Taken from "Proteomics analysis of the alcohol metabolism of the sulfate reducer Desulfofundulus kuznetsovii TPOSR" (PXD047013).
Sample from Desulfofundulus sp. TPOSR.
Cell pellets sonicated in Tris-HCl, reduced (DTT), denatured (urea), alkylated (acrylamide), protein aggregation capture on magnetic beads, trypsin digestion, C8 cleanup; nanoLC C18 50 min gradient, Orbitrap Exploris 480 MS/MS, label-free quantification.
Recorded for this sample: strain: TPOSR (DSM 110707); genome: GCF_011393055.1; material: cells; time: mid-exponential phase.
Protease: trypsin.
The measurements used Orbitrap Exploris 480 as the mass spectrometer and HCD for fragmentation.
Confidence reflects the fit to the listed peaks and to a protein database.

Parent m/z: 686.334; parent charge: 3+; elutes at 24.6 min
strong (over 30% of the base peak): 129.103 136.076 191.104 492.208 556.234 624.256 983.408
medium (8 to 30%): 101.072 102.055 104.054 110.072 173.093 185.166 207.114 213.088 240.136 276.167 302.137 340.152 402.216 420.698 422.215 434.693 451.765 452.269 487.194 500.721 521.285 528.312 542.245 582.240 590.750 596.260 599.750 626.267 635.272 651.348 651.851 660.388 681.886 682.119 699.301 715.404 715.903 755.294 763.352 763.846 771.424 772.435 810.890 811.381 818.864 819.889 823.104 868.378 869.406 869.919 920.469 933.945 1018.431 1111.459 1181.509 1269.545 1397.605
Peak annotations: 191.104 (y2), 660.388 (y6), 651.851 (y12++), 487.194 (b4), 624.256 (b5), 755.294 (b6), 868.378 (b7), 434.693 (b7++), 983.408 (b8), 492.208 (b8++), 1111.459 (b9), 556.234 (b9++), 599.750 (b10++), 1269.545 (b11), 635.272 (b11++), 1397.605 (b12), 699.301 (b12++), 763.352 (b13++), 819.889 (b14++), 933.945 (b16++), 173.093 (y2-H2O), 302.137 (y3-H2O), 771.424 (y7-NH3), 590.750 (b10-H2O++), 626.267 (b11-H2O++), 810.890 (b14-H2O++), 811.381 (b14-NH3++), 207.114 (a2), 596.260 (a5), 101.072 (immonium Q), 102.055 (immonium E), 104.054 (immonium M), 110.072 (immonium H), 136.076 (immonium Y)
Interpretation: AYDHHMLDQSAQKIVETA
Estimated confidence: 0.99
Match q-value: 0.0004 | From protein: Small ribosomal subunit protein uS10 (rpsJ, A0A1M6G7F8) | Location: 12-29 | Observed mass: 2055.980 Da | Specificity: one end was not made by the enzyme